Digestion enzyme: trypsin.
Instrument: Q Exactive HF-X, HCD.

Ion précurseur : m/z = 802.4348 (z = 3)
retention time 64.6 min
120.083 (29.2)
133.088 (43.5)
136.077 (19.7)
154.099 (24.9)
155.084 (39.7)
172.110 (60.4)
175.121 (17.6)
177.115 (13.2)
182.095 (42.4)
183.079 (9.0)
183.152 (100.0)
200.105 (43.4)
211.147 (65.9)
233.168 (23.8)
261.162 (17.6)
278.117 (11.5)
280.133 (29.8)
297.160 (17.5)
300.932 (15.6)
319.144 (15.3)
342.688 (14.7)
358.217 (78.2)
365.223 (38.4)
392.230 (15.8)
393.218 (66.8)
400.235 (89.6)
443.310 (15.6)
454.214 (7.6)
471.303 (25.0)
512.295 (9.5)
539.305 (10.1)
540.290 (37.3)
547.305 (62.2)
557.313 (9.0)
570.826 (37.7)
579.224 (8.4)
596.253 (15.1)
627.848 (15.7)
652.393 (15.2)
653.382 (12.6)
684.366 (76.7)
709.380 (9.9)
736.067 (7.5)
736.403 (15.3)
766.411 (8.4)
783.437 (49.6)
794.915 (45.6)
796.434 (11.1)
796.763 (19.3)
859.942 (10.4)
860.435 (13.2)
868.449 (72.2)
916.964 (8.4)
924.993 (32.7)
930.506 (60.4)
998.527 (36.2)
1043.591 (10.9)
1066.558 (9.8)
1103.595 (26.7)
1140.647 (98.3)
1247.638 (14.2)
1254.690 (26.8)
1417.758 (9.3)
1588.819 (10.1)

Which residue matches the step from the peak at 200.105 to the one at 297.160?
With a residue mass of 97.053, proline (P) matches the gap of 97.055.

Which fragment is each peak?
175.121 = y1, 400.235 = y3, 547.305 = y4, 684.366 = y5, 342.688 = y5^2+, 783.437 = y6, 930.506 = y7, 1043.591 = y8, 1140.647 = y9, 570.826 = y9^2+, 1254.690 = y10, 627.848 = y10^2+, 1417.758 = y11, 709.380 = y11^2+, 1588.819 = y13, 794.915 = y13^2+, 868.449 = y14^2+, 924.993 = y15^2+, 998.527 = y16^2+, 1103.595 = y18^2+, 736.067 = y18^3+, 200.105 = b2, 297.160 = b3, 557.313 = b5, 766.411 = y6-NH3, 859.942 = y14-NH3^2+, 182.095 = b2-H2O, 183.079 = b2-NH3, 280.133 = b3-NH3, 392.230 = b4-H2O, 393.218 = b4-NH3, 539.305 = b5-H2O, 540.290 = b5-NH3, 652.393 = b6-H2O, 1247.638 = b11-H2O, 172.110 = a2, 796.434 = p-H2O^3+, 796.763 = p-NH3^3+, 183.152 = internal PI-CO, 211.147 = internal PI, 233.168 = internal IF-CO, 261.162 = internal IF, 278.117 = internal NY, 319.144 = internal FGN, 358.217 = internal PIF, 471.303 = internal PIFI, 120.083 = imm F, 136.077 = imm Y, 736.403 = y18^3+ M+1

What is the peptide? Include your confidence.
QAPIFIFGNYNPLFVHFPQR
Estimated confidence: near certain, 99%